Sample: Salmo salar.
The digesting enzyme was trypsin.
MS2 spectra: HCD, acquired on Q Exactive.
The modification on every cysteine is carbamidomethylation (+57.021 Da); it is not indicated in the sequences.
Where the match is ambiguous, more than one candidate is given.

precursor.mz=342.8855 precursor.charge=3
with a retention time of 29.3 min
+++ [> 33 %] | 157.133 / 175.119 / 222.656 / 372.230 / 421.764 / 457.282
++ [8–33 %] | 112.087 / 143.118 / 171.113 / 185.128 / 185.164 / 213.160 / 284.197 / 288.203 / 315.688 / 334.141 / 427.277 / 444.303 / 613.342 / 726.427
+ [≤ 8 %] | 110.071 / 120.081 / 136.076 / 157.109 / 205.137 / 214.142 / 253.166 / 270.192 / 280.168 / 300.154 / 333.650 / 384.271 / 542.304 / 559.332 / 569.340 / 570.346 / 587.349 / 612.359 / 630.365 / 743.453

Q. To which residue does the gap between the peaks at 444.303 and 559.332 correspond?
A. Subtraction gives 115.029, which matches the residue mass of aspartate (D) (115.027).

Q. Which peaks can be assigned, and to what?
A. 222.656 (y3^2); 421.764 (y7^2); 457.282 (y8^2); 175.119 (y1); 372.230 (y6^2); 157.133 (a2); 143.118 (internal AV-CO); 185.128 (b2); 185.164 (internal VL-CO); 171.113 (internal AV); 613.342 (y5-NH3); 315.688 (y5^2); 726.427 (y6-NH3); 213.160 (internal VL); 444.303 (y3); 112.087 (Imm-R-NH3); 427.277 (y3-NH3); 284.197 (b3); 630.365 (y5); 542.304 (y4-NH3); 270.192 (internal LR); 612.359 (y5-H2O); 157.109 (y1-H2O); 214.142 (y3-NH3^2); 280.168 (y4^2); 559.332 (y4); 743.453 (y6); 300.154 (internal LAD)

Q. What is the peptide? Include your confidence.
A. LAVLADLRR [0.99]

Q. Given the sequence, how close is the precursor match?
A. The m/z should be 342.8855 in theory, so the error is +0.1 ppm.